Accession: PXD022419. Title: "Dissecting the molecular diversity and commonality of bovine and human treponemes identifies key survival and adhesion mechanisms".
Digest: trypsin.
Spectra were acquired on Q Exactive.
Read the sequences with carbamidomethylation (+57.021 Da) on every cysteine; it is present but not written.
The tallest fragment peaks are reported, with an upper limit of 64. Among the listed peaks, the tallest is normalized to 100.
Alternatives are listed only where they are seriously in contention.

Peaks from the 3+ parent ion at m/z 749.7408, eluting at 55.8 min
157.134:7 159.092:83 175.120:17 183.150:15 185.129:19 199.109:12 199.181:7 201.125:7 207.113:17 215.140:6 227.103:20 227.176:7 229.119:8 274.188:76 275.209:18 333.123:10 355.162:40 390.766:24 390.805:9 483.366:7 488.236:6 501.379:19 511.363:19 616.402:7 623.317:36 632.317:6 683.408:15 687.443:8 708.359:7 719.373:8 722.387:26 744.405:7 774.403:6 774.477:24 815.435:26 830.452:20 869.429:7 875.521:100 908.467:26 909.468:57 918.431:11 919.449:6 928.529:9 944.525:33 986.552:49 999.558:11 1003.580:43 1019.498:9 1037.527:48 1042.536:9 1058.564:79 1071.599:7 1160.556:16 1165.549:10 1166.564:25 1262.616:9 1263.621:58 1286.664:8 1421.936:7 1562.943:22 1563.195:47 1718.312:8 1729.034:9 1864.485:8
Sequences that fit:
1) KVALVGDFNNWQTSADLLKK (prob. 0.99)
Modified residues: none
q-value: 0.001
Protein match: Glycoside hydrolase (FUT82_05255, A0A0B7GQ98)
Protein positions: 30-49
Order taken from the database: K1-V5, G6-D7, F8-N9
Peak labels: 875.521 [y8] | 159.092 [imm(W)] | 1058.564 [b10] | 909.468 [y16-H2O++] | 986.552 [y9-NH3] | 1003.580 [y9] | 944.525 [b9] | 774.477 [y7] | 185.129 [AL internal] | 511.363 [b5] | 501.379 [y4] | 275.209 [y2] | 683.408 [b7] | 1042.536 [b19-NH3++] | 687.443 [y6] | 229.119 [DL internal] | 1286.664 [y11-NH3] | 616.402 [y5] | 483.366 [y4-H2O] | 199.181 [LL-CO internal] | 227.176 [LL internal] | 157.134 [AL-CO internal] | 201.125 [DL-CO internal] | 774.403 [y13-NH3++]